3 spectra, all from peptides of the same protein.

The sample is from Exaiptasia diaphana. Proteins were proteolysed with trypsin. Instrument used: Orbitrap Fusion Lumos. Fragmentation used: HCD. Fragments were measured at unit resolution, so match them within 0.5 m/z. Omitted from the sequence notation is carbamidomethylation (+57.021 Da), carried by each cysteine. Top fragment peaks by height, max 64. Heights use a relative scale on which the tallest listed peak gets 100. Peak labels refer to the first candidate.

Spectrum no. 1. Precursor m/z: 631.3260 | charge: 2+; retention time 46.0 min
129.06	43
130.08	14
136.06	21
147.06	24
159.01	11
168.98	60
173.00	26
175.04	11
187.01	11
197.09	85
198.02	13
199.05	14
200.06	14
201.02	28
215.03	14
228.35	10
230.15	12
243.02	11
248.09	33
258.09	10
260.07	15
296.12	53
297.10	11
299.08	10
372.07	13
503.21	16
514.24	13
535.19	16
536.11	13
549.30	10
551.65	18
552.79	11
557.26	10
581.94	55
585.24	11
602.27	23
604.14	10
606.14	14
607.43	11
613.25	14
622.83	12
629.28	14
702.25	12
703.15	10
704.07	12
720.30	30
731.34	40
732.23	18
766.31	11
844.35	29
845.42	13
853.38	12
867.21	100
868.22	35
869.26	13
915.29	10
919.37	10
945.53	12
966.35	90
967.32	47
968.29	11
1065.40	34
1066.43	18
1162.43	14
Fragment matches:
y1 +K: 147.06
y2 +T: 248.09
y5 +GDD: 535.19
y6 +A: 606.14
y7 +N: 720.30
y8 +F: 867.21
y9 +V: 966.35
y10 +V: 1065.40
y11 +P: 1162.43
y11++: 581.94
b2 +VP: 197.09
b3 +V: 296.12
y1-H2O: 129.06
y7-H2O: 702.25
b8-H2O: 766.31
a2: 168.98
a5: 514.24
y8 iso1: 868.22
y9 iso1: 967.32
y10 iso1: 1066.43
First choice: VPVVFNAGDDTK, probability 99%

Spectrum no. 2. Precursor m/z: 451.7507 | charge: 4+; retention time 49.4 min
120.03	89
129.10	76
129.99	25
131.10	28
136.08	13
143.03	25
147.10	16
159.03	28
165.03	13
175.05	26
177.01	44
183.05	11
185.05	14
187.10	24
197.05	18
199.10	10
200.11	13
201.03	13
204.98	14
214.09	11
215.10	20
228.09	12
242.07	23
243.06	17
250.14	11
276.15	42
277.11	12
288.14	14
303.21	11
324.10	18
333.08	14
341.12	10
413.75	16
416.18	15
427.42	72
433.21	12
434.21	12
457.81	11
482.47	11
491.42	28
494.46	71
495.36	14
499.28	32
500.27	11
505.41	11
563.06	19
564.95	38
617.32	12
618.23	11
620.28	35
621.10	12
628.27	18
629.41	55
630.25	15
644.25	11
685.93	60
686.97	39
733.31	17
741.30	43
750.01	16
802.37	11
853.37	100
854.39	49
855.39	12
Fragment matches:
y1 +R: 175.05
y2 +K: 303.21
y4 +PV: 499.28
y5 +E: 628.27
y7 +PQ: 853.37
y7++: 427.42
y8++ +K: 491.42
y9++ +F: 564.95
y10++ +E: 629.41
y11++ +I: 685.93
y12++ +Q: 750.01
b2 +TG: 159.03
b4 +FQ: 434.21
b3-H2O: 288.14
b4-H2O: 416.18
a2: 131.10
F immonium: 120.03
y4 iso1: 500.27
y7 iso1: 854.39
First choice: TGFQIEFKPQEPVKR, probability 99%

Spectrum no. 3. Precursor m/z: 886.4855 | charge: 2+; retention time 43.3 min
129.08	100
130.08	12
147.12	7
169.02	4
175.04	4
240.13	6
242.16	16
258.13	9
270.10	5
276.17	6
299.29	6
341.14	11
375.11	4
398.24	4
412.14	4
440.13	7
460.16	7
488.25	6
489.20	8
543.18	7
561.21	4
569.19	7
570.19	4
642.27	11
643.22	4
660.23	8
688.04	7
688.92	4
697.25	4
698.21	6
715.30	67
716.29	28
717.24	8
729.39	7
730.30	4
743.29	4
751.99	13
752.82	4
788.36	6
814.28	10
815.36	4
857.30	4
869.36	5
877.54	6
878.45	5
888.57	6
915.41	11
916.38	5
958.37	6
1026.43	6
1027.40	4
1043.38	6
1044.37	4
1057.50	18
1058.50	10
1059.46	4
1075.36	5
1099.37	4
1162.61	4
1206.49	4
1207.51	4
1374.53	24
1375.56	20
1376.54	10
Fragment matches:
y1 +K: 147.12
y2 +E: 276.17
y3 +V: 375.11
y4 +N: 489.20
y6 +PE: 715.30
y7 +V: 814.28
y8 +T: 915.41
y10 +YQ: 1206.49
y12 +PA: 1374.53
y13++ +K: 751.99
b3 +VGL: 270.10
b4 +K: 398.24
b7 +PAY: 729.39
b8 +Q: 857.30
b9 +T: 958.37
b10 +V: 1057.50
b12++ +PE: 642.27
y2-H2O: 258.13
y6-H2O: 697.25
y6-NH3: 698.21
y9-NH3: 1026.43
a2: 129.08
a3: 242.16
parent-H2O++: 877.54
y6 iso1: 716.29
y7 iso1: 815.36
y8 iso1: 916.38
y9-NH3 iso1: 1027.40
b10 iso1: 1058.50
y12 iso1: 1375.56
First choice: VGLKPAYQTVPENVEK, probability 99%

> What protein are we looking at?
Calx-beta domain-containing protein (A0A913YH66).

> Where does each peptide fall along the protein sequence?
VPVVFNAGDDTK (273-284), VGLKPAYQTVPENVEK (389-404), TGFQIEFKPQEPVKR (668-682).

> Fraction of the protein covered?
4% coverage, from 43 of 1073 residues.